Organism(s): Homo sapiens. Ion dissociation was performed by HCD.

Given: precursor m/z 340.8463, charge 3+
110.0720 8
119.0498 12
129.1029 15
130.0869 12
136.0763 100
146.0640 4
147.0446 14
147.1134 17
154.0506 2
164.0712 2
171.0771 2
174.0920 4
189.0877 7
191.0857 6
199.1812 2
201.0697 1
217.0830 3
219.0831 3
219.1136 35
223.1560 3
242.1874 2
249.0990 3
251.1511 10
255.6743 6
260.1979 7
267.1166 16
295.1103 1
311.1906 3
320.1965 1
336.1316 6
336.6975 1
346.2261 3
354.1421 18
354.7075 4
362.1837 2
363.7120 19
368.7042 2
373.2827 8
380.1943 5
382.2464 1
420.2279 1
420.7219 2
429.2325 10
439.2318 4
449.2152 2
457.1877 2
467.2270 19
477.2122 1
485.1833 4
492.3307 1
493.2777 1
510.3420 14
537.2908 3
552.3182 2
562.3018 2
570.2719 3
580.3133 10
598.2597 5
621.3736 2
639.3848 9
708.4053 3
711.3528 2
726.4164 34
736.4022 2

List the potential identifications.
#1 YMSEHLLK (99%)

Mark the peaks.
imm. Y (136.0763) | y6 (726.4164) | y6++ (363.7120) | int SEHL (467.2270) | int SEH (354.1421) | y1 (147.1134) | a2 (267.1166) | y1-H2O (129.1029) | y4 (510.3420) | y1-NH3 (130.0869) | int HL (251.1511) | y7++ (429.2325) | y5 (639.3848) | imm. H (110.0720) | y3 (373.2827) | y2 (260.1979) | int SE-CO (189.0877) | int SEH-H2O (336.1316) | y4++ (255.6743) | int EHL (380.1943) | int MSEH (485.1833) | y6-H2O++ (354.7075) | int SE (217.0830) | int HL-CO (223.1560) | y5-H2O++ (311.1906) | y6-H2O (708.4053) | int EHL-H2O (362.1837) | y5-H2O (621.3736) | y7-NH3++ (420.7219) | y2-H2O (242.1874) | y5++ (320.1965) | b2 (295.1103) | y4-H2O (492.3307) | y7-H2O++ (420.2279) | int EHLL (493.2777)

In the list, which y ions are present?
y1, y2, y3, y4, y5, y6 and y7.

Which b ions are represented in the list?
b2.

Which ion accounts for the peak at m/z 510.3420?
m/z 510.3420 corresponds to y4, i.e. the last 4 residues (HLLK), charge 1+.

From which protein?
Serine/threonine-protein kinase PLK1 (PLK1, P53350), residues 485 to 492.